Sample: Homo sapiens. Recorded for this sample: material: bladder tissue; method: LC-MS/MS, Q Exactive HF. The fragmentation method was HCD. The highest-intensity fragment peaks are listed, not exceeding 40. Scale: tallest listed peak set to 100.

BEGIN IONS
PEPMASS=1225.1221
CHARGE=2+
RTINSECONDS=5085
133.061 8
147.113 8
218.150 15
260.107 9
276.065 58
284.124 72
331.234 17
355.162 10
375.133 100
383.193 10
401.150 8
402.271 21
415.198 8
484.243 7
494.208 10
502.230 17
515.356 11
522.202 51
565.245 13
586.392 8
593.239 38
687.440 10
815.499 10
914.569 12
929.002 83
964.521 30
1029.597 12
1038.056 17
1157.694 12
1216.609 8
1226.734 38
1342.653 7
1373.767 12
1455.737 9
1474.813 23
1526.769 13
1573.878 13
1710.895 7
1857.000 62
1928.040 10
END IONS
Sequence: N[+0.9840]C[+57.0215]VFAPADVTSEKDVQTALALAK (confidence 99%)
Molecular formula: C106H173N27O37S
Calculated mass: 2448.2206 Da
Intensity explained: 87%
Protein: 3-hydroxyacyl-CoA dehydrogenase type-2 (HSD17B10, Q99714)
Neutral mass: 2448.230 Da
Order not fixed by the main ion series: N1-C2, P6-D8, S11-E12
Matched peaks: 147.113 (y1), 218.150 (y2), 260.107 (int C[+57.0215]V), 276.065 (b2), 284.124 (int PAD), 331.234 (y3), 355.162 (int APAD), 375.133 (b3), 383.193 (int PADV), 402.271 (y4), 484.243 (int PADVT), 494.208 (a4), 515.356 (y5), 522.202 (b4), 565.245 (a5), 586.392 (y6), 593.239 (b5), 687.440 (y7), 815.499 (y8), 914.569 (y9), 929.002 (y18++), 964.521 (y19++), 1029.597 (y10), 1038.056 (y20++), 1157.694 (y11), 1216.609 (parent-NH3++), 1373.767 (y13), 1474.813 (y14), 1573.878 (y15), 1857.000 (y18), 1928.040 (y19)